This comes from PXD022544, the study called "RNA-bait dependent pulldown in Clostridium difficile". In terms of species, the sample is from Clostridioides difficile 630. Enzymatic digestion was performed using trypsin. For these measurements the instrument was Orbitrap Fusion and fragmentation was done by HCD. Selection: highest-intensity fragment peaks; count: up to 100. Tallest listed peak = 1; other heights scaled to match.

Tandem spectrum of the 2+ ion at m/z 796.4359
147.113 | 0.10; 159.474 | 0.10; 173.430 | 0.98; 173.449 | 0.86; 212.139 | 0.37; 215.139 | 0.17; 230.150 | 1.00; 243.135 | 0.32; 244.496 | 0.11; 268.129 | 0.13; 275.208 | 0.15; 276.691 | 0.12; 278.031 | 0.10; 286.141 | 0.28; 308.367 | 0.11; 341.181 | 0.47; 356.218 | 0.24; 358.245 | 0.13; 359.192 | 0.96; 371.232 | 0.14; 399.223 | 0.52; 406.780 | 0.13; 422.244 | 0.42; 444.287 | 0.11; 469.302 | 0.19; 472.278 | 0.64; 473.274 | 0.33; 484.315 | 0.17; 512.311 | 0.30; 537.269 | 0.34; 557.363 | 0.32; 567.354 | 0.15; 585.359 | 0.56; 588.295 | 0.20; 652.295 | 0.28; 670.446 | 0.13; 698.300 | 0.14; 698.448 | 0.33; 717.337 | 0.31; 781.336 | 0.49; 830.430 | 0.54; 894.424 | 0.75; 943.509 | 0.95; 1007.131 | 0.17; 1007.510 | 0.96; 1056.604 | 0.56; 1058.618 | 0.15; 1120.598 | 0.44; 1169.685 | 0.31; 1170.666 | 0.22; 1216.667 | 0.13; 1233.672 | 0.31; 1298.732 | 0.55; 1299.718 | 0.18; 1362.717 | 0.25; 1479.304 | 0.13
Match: TKELIILEDDM[Oxidation]KK
P(correct): 0.99
Modified residues: oxidation on M11
Monoisotopic mass: 1590.8539 Da
Precursor mass error: +2.1 ppm
Intensity explained: 68%
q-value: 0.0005
Protein: Ferredoxin--NADP(+) reductase subunit alpha (CD630_15360, Q18C55)
Location: 143-155
Organism: Clostridioides difficile
Residues whose order the peaks leave open: T1-K2
Fragment matches: 230.150 b2+, 1007.510 y8+, 359.192 b3+, 943.509 y8-CH4SO+, 894.424 y7+, 472.278 b4+, 585.359 b5+, 830.430 y7-CH4SO+, 781.336 y6+, 341.181 b3-H2O+, 1120.598 y9+, 422.244 y3+, 212.139 b2-H2O+, 537.269 y4+, 473.274 y4-CH4SO+, 698.448 b6+, 557.363 a5+, 243.135 internal EL, 1233.672 y10+, 1169.685 y10-CH4SO+, 717.337 y6-CH4SO+, 652.295 y5+, 1362.717 y11+, 356.218 internal ELI, 588.295 y5-CH4SO+, 469.302 internal ELII, 215.139 internal EL-CO, 484.315 internal KELI, 567.354 b5-H2O+, 275.208 y2+, 358.245 y3-CH4SO+, 670.446 a6+, 147.113 y1+